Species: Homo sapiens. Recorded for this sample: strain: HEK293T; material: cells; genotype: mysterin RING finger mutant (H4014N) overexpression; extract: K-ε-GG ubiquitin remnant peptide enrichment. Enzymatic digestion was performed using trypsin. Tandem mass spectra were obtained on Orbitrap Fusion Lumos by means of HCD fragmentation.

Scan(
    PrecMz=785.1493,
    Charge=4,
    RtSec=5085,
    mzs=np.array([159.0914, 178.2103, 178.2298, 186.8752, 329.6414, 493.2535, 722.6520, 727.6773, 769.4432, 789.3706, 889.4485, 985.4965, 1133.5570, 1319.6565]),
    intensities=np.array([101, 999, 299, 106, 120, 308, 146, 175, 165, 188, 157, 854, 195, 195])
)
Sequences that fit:
1) AMSRPILYSNWLSK[GG]DYIPVDQEELR - 60%
Precursor neutral mass: 3136.568 Da
What each peak is:
159.09,W immonium
493.25,y8^2
769.44,b7
789.37,y6
985.50,y8
1133.56,b10
1319.66,b11